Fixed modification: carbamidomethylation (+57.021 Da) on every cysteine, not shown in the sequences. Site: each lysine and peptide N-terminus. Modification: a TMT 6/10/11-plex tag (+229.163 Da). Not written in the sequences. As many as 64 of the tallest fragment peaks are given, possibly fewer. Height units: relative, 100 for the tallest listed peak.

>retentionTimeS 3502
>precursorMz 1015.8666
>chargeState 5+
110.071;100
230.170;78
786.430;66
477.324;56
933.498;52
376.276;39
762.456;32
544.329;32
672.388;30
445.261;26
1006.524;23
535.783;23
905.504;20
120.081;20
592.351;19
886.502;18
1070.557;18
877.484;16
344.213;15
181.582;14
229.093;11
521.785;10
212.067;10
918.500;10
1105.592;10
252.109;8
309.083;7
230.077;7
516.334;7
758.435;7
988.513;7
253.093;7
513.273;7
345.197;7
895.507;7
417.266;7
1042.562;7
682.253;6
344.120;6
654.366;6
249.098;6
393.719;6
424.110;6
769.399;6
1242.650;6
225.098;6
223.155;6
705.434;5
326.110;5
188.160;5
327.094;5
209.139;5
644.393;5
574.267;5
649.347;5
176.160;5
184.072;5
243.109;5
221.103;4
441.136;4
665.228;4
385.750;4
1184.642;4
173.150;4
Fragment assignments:
376.276: y1
477.324: y2
592.351: y3
705.434: y4
762.456: y5
877.484: y6
1006.524: y7
1105.592: y8
1242.650: y9
344.213: b1
445.261: b2
544.329: b3
672.388: b4
786.430: b5
933.498: b6
1070.557: b7
535.783: b7^2
649.347: b9^2
988.513: y7-H2O
769.399: b5-NH3
417.266: a2
516.334: a3
644.393: a4
758.435: a5
905.504: a6
1042.562: a7
225.098: int(DH-CO)
229.093: int(NN)
230.077: int(ND)
243.109: int(QN)
252.109: int(HN)
253.093: int(DH)
344.120: int(NND)
110.071: immonium H
120.081: immonium F
230.170: intact tag
Best candidate: NTVQNFHINNNNDNNNDNNNTQQLQHNNNSDHVEDGLDTK
Posterior probability: 0.90
Other possibilities: -
Formula: C199[13C]8H318N68[15N]2O80
Backbone bonds with an ion: 17 of 39
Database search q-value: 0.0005
Protein: Bromodomain protein, putative (PF3D7_1475600, Q8IK82)
Position in protein: 377-416
Taxon: Plasmodium falciparum

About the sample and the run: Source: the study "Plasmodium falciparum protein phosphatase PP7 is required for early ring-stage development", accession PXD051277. The sample analysed here came from Plasmodium falciparum 3D7. Conditions of this sample: strain: 3D7 DiCre PP7-HA:loxP; material: schizonts (saponin-lysed parasite pellet); medium: RPMI 1640 with Albumax II in human erythrocytes; extract: SMOAC phosphopeptide enrichment, basic reversed-phase fractionation; tmt channels: vehicle (DMSO) vs rapamycin-induced PP7 disruption, 5 each; fraction: fraction 4. Protein cleavage by trypsin. Fragmentation by HCD; spectra measured on Orbitrap Eclipse.